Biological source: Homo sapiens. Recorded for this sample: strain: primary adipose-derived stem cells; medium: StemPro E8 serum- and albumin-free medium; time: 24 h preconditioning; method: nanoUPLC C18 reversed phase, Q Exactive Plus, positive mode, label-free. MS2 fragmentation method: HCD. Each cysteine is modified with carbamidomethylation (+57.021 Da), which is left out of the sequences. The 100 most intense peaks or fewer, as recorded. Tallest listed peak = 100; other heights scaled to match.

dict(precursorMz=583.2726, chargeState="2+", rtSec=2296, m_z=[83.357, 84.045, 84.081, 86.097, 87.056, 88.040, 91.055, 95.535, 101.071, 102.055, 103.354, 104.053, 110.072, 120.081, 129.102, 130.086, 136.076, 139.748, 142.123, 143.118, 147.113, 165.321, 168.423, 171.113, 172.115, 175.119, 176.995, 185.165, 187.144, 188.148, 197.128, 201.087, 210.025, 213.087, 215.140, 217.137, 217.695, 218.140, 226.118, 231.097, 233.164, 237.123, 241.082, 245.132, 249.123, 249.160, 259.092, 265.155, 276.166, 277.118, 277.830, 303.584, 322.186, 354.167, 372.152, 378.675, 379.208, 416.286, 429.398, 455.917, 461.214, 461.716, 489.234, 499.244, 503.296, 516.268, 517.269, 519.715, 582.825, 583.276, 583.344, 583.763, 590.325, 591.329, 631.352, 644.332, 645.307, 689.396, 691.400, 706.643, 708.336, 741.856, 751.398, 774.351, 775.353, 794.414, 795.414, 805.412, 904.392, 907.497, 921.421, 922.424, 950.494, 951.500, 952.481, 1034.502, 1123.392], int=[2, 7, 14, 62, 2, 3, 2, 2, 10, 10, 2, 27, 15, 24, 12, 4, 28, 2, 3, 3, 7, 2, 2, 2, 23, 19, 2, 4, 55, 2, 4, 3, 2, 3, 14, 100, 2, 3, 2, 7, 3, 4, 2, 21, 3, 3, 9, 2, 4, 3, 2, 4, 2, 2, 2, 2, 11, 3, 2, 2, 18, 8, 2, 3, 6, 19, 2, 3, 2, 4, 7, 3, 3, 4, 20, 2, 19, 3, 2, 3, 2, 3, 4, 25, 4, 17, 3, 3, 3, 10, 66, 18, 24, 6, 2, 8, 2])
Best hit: MIFEEHGFR (prob. 90%)
Error: -6.8 ppm; Order not fixed by the main ion series: none
Assigned peaks: imm. E-18 at 84.045, imm. L/I at 86.097, imm. E at 102.055, imm. M at 104.053, imm. H at 110.072, imm. F at 120.081, y1 at 175.119, a2 at 217.137, a2 13C at 218.140, EE-28 internal at 231.097, EE-18 internal at 241.082, b2 at 245.132, FE-28 internal at 249.123, EE internal at 259.092, FE internal at 277.118, y2 at 322.186, y6-18^2 at 378.675, y3 at 379.208, y7^2 at 461.214, y7^2 13C at 461.716, y4-17 at 499.244, y4 at 516.268, y4 13C at 517.269, prec^2 at 583.276, y5 at 645.307, y6 at 774.351, y6 13C at 775.353, y7-17 at 904.392, y7 at 921.421, y7 13C at 922.424, y8 at 1034.502